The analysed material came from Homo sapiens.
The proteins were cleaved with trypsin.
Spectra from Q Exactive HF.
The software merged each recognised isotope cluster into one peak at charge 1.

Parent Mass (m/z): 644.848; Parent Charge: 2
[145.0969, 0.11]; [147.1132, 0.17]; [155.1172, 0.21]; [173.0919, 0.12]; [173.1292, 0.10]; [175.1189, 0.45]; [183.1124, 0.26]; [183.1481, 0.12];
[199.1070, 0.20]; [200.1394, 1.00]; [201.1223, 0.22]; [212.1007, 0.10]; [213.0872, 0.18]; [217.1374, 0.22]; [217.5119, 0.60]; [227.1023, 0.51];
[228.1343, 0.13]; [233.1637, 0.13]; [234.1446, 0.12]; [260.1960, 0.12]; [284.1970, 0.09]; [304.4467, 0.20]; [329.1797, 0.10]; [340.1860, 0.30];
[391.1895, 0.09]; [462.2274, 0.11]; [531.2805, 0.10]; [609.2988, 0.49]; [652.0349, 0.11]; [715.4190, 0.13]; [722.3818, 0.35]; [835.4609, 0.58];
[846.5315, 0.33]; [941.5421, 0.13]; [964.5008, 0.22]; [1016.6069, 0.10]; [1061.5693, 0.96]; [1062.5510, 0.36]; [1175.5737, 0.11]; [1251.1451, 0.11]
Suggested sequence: NIPELLFATDR, firm
Modified residues: none
Molecular formula: C58H93N15O18
Calculated monoisotopic mass: 1287.6823 Da
Share of listed intensity explained: 57%
Bonds covered: 8 of 10
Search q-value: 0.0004
Protein match: Sec1 family domain-containing protein 2 (SCFD2, Q8WU76)
Position in protein: 667-677
Neutral mass: 1287.681 Da
Cleavage: one end was not made by the enzyme
Order not shown by the fragments: N1-I2, T9-D10
Peak annotations:
mz,ion
145.0969,int. AT-CO
173.0919,int. AT
175.1189,y1
199.1070,int. PE-CO
200.1394,a2
227.1023,int. PE
228.1343,b2
340.1860,int. IPE
391.1895,y3
462.2274,y4
531.2805,y9++
609.2988,y5
722.3818,y6
835.4609,y7
964.5008,y8
1061.5693,y9